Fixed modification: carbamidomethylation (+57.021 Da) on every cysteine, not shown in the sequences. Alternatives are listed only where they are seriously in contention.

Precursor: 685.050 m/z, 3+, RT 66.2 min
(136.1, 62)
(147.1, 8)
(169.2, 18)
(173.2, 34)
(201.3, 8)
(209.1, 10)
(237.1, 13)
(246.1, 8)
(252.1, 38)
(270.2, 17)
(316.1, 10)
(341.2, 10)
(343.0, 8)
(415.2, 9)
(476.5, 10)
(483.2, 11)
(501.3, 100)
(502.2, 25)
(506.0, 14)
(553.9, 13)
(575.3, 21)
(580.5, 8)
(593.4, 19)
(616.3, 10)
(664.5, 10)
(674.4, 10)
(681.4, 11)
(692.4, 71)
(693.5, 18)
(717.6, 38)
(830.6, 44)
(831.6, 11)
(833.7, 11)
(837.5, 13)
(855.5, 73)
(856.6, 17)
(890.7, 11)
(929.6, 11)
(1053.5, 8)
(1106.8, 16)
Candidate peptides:
1. HVIGSVVYPATVLTDPGTVK (almost certain, 99%)
Modifications: none | Formula: C94H153N23O28 | Theoretical neutral mass: 2052.1255 Da | Backbone bonds with an ion: 11 of 19 | Source protein: 2-dehydropantoate 2-reductase (panE, A0A1S1P5D4) | Location: 140-159 | Measured neutral mass: 2052.128 Da | Residues the ladder does not order: H1-V2, I3-V6, P9-T11, P16-T18
Ions assigned: immonium Y (136.1); y1 (147.1); a2 (209.1); b2 (237.1); y2 (246.1); y5-18 (483.2); y5 (501.3); y5 iso1 (502.2); b11-18^2+ (553.9); b6-18 (575.3); b6 (593.4); y6 (616.3); b7-18 (674.4); y13^2+ (681.4); b7 (692.4); b7 iso1 (693.5); y7 (717.6); y8 (830.6); y8 iso1 (831.6); b8-18 (837.5); b8 (855.5); b8 iso1 (856.6); y9 (929.6)

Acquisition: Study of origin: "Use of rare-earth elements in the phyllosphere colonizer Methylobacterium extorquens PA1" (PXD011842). Origin (species): Methylorubrum extorquens PA1. Protease used: trypsin. Instrument = Orbitrap Fusion; fragmentation = HCD. The fragment scans are low resolution (about ±0.5 m/z).